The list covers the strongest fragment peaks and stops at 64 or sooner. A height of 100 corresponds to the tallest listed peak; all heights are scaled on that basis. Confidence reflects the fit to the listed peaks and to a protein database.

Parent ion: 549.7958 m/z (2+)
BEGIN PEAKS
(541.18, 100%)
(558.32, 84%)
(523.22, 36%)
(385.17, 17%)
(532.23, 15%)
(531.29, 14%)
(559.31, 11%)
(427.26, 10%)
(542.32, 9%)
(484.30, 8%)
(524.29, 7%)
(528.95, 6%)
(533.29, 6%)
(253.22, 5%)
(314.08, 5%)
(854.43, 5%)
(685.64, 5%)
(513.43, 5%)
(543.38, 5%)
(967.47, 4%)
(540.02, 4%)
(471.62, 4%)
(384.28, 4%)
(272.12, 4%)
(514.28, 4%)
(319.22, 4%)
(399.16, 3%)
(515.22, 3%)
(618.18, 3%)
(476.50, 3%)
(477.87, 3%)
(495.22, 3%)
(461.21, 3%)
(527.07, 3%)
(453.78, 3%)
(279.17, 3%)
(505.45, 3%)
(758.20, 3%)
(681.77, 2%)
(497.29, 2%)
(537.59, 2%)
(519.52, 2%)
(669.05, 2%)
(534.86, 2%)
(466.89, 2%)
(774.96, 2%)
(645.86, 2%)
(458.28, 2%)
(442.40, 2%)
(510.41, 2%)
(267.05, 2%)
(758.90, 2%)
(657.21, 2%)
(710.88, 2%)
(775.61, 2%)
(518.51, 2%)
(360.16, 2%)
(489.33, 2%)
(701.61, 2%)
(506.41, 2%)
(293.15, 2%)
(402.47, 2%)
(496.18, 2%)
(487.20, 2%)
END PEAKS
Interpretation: AWPSVPTDLL
Posterior probability: 99%
Mods: none | Molecular formula: C52H79N11O15 | Calculated monoisotopic mass: 1097.5757 Da | Explained intensity: 32% | Neutral mass: 1097.577 Da
Ion assignments: 461.21 y(4), 523.22 b(5)-18, 524.29 b(5)-18 M+1, 558.32 y(5), 559.31 y(5) M+1, 854.43 b(8), 967.47 b(9)

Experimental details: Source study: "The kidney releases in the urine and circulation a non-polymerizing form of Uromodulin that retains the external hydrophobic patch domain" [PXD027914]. Sampled organism(s): Homo sapiens. Recorded for this sample: method: Orbitrap Fusion Lumos, chymotrypsin digest, CID. Cleaved with chymotrypsin. Fragmentation technique: CID. Low-resolution MS/MS; allow 0.5 m/z on fragment masses.